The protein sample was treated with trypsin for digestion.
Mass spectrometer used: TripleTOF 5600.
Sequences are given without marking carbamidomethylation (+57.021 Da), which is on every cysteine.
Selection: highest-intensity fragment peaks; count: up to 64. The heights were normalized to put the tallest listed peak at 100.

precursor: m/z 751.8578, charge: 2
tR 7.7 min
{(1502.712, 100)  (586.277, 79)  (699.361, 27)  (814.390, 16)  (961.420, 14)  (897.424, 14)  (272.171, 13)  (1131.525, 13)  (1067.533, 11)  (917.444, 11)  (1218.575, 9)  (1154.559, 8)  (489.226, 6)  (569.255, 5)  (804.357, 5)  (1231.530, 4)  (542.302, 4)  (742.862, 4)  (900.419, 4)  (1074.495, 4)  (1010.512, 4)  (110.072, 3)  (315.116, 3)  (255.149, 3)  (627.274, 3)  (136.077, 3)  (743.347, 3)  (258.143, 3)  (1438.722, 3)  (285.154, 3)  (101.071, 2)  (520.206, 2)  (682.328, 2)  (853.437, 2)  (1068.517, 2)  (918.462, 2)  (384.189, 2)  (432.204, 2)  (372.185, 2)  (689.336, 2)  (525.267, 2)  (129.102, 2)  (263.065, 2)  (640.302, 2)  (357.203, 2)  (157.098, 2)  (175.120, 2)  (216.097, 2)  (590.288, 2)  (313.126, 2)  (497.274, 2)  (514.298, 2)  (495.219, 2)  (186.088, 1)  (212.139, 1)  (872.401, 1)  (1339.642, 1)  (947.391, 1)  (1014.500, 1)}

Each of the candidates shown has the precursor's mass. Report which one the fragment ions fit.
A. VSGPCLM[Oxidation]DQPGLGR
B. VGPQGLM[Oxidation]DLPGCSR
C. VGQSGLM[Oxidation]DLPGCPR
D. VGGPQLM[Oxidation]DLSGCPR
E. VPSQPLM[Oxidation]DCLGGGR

C. b and y ions matched in the spectrum: 1 for A, 6 for B, 20 for C, 11 for D and 1 for E.

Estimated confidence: very strong
Fragment assignments:
175.120  y1 +R
272.171  y2 +P
432.204  y3 +C
489.226  y4 +G
586.277  y5 +P
699.361  y6 +L
814.390  y7 +D
961.420  y8 +M[Oxidation]
1074.495  y9 +L
1131.525  y10 +G
1218.575  y11 +S
157.098  b2 +VG
285.154  b3 +Q
372.185  b4 +S
542.302  b6 +GL
689.336  b7 +M[Oxidation]
804.357  b8 +D
917.444  b9 +L
1014.500  b10 +P
1231.530  b12 +GC
255.149  y2-NH3
569.255  y5-NH3
682.328  y6-NH3
897.424  y8-CH4SO
1010.512  y9-CH4SO
1067.533  y10-CH4SO
1154.559  y11-CH4SO
1339.642  y13-CH4SO
525.267  b6-NH3
900.419  b9-NH3
129.102  a2
514.298  a6
742.862  precursor-H2O^2
743.347  precursor-NH3^2
1502.712  precursor
186.088  int(GQ)
216.097  int(QS)
258.143  int(SGL)
101.071  Q immonium